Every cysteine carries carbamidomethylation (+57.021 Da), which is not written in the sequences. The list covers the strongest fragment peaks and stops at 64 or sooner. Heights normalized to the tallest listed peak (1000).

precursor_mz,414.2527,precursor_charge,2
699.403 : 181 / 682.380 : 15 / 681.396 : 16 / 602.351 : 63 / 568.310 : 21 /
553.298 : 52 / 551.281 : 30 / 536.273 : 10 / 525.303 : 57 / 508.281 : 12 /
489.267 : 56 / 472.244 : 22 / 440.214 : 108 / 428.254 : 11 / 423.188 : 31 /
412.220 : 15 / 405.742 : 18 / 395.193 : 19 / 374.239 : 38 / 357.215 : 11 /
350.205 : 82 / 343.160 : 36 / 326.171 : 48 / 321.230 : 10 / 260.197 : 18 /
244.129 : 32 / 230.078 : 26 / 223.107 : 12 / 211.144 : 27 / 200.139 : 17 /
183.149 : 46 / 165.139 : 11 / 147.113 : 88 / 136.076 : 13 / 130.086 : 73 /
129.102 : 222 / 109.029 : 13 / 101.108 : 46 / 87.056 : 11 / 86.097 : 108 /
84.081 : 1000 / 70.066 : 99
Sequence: KPLDNIK (99%)
Modifications: none; Theoretical neutral mass: 826.4913 Da; Precursor mass error: -0.5 ppm; Explained intensity: 88%; Taxon: Plasmodium falciparum; Neutral mass: 826.491 Da; Order not shown by the fragments: none
Matched peaks:
699.403 : 181 (y6) / 682.380 : 15 (y6-NH3) / 681.396 : 16 (b6) / 602.351 : 63 (y5) / 568.310 : 21 (b5) /
553.298 : 52 (internal-PLDNI) / 551.281 : 30 (b5-NH3) / 536.273 : 10 (?) / 525.303 : 57 (?) / 508.281 : 12 (?) /
489.267 : 56 (y4) / 472.244 : 22 (y4-NH3) / 440.214 : 108 (internal-PLDN) / 428.254 : 11 (?) / 423.188 : 31 (?) /
412.220 : 15 (?) / 405.742 : 18 (prec-NH3^2) / 395.193 : 19 (?) / 374.239 : 38 (y3) / 357.215 : 11 (y3-NH3) /
350.205 : 82 (y6^2) / 343.160 : 36 (internal-LDN) / 326.171 : 48 (internal-PLD) / 321.230 : 10 (b3-H2O) / 260.197 : 18 (y2) /
244.129 : 32 (?) / 230.078 : 26 (?) / 223.107 : 12 (?) / 211.144 : 27 (?) / 200.139 : 17 (?) /
183.149 : 46 (?) / 165.139 : 11 (?) / 147.113 : 88 (y1) / 136.076 : 13 (?) / 130.086 : 73 (y1-NH3) /
129.102 : 222 (y1-H2O) / 109.029 : 13 (?) / 101.108 : 46 (a1) / 87.056 : 11 (N immonium) / 86.097 : 108 (L/I immonium) /
84.081 : 1000 (K-NH3 immonium) / 70.066 : 99 (P immonium)

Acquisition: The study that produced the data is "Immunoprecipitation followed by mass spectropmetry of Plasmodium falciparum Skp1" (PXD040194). Species: Plasmodium falciparum 3D7. The digestion used trypsin. For these measurements the instrument was Q Exactive HF and fragmentation was done by HCD.